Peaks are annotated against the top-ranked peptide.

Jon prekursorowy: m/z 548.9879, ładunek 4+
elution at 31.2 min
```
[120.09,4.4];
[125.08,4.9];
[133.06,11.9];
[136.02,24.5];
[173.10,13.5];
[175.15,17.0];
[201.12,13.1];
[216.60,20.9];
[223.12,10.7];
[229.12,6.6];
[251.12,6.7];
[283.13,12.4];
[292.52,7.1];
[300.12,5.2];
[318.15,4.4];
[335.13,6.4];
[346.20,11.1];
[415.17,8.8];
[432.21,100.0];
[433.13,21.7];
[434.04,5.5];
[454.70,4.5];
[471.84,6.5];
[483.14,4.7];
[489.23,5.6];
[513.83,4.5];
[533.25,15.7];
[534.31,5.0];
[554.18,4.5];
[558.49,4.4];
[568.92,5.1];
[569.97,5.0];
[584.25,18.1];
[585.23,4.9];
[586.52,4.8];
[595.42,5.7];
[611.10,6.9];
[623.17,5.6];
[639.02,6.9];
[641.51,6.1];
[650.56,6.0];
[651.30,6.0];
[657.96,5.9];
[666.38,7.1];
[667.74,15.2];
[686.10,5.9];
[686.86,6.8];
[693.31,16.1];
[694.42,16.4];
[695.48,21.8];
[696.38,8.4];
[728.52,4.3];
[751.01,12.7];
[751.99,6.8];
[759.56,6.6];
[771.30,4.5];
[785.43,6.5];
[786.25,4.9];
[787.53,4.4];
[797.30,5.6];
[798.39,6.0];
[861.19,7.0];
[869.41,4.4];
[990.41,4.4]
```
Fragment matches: 120.09: imm F, 136.02: imm Y, 173.10: a2, 175.15: y1, 201.12: b2, 216.60: y3 2+, 318.15: y2-NH3, 335.13: y2, 346.20: b3-H2O, 415.17: y3-NH3, 432.21: y3, 433.13: y3 iso1, 533.25: y4, 534.31: y4 iso1, 686.86: b11 2+, 693.31: y5, 751.01: b12 2+, 785.43: b6-NH3
Potential peptides: {"LSYFYKHESC(+57.02)GQC(+57.02)TPC(+57.02)R": 0.99}
Modified residues: carbamidomethylation on C10, carbamidomethylation on C13 and carbamidomethylation on C16
Calculated mass: 2191.9238 Da
Intensity explained: 49%
Neutral mass: 2191.922 Da

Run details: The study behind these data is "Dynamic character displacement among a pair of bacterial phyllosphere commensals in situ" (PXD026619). The study's record names Rhizobium sp. Leaf68 and Sphingomonas sp. Leaf257. The sample was digested using trypsin. For these measurements the instrument was Orbitrap Fusion and fragmentation was done by HCD. Low-resolution MS/MS; allow 0.5 m/z on fragment masses.